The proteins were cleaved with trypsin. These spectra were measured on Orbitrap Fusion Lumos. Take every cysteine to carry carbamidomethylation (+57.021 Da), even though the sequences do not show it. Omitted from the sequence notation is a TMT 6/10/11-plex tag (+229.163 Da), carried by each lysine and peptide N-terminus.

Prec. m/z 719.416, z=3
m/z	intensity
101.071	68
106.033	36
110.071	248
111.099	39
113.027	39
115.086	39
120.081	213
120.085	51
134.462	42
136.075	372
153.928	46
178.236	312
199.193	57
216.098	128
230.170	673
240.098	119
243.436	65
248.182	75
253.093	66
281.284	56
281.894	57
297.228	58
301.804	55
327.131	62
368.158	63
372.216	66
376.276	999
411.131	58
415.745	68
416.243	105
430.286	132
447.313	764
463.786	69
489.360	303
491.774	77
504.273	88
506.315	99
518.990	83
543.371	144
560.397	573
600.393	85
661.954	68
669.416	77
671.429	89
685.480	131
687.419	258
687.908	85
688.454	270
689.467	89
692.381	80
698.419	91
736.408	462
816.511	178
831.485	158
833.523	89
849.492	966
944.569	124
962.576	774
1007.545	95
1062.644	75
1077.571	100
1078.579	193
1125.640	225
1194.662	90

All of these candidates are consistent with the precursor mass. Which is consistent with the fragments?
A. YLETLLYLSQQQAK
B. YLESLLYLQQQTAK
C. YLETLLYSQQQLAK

Pick C, YLETLLYSQQQLAK. How many b and y ions match? 10 for A, 3 for B and 12 for C.

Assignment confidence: 99%
Matched peaks: 376.28 -> y1 | 849.49 -> b5 | 962.58 -> b6 | 447.31 -> y2 | 230.17 -> tag ion | 560.40 -> y3 | 736.41 -> b4 | 136.08 -> imm. Y | 688.45 -> y4 | 1125.64 -> b7 | 816.51 -> y5 | 831.49 -> b5-18 | 543.37 -> y3-17 | 430.29 -> y2-17 | 216.10 -> internal-SQ | 944.57 -> y6 | 506.32 -> b2 | 1194.66 -> y8 | 671.43 -> y4-17 | 101.07 -> imm. Q